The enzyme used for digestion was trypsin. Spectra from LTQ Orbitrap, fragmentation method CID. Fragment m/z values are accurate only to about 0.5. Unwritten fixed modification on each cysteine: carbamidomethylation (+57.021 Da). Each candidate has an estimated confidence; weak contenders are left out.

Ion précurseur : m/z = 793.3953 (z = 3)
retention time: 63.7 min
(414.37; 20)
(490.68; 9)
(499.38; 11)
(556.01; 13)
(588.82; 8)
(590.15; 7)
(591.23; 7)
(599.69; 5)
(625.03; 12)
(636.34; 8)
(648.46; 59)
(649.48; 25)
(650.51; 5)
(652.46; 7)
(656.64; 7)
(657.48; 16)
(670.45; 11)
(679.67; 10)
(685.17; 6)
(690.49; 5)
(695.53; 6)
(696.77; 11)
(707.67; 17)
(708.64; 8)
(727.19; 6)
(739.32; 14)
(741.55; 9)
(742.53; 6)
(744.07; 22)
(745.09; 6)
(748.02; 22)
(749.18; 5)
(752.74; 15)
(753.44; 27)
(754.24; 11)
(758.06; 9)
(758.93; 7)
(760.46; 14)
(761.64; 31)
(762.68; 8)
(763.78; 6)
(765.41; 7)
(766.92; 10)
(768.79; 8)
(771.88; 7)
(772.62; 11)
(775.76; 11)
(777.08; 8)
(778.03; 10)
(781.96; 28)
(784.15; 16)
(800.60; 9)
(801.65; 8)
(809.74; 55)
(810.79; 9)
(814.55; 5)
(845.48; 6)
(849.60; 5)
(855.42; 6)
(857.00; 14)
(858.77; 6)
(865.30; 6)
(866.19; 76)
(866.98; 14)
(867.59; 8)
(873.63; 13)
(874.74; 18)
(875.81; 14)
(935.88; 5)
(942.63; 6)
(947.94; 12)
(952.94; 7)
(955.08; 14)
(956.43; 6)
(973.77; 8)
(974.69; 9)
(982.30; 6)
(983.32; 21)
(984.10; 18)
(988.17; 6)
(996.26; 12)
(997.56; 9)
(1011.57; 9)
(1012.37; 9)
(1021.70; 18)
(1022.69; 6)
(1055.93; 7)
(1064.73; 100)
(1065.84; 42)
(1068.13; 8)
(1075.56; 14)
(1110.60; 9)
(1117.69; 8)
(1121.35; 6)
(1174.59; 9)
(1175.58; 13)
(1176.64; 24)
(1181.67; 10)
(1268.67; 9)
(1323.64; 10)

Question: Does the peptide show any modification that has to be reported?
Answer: No, there is none to report.

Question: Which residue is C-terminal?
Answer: The residue is lysine (K).

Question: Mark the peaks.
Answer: 414.37 -> y4 | 499.38 -> b8^2+ or y13^3+ | 556.01 -> b9^2+ | 648.46 -> y6 | 649.48 -> y6 iso1 | 679.67 -> b11^2+ | 761.64 -> y7 | 762.68 -> y7 iso1 | 800.60 -> b13-18^2+ | 809.74 -> b13^2+ | 866.19 -> b14^2+ | 874.74 -> y8 | 983.32 -> b16^2+ | 996.26 -> y17^2+ | 997.56 -> b8 | 1021.70 -> y9 | 1022.69 -> y9 iso1 | 1064.73 -> y18^2+ | 1110.60 -> b9 | 1121.35 -> y19^2+ | 1181.67 -> y10 | 1268.67 -> y11

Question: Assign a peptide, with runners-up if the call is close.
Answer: HIHSCFTNISCFLLPHPGLK
Confidence: high

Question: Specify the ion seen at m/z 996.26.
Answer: The ion y17^2+ accounts for m/z 996.26: the last 17 residues (SCFTNISCFLLPHPGLK), charge 2+.

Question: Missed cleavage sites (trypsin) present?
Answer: No missed cleavages.

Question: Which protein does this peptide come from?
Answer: Atlastin-1 (Atl1, Q8BH66), residues 256 to 275.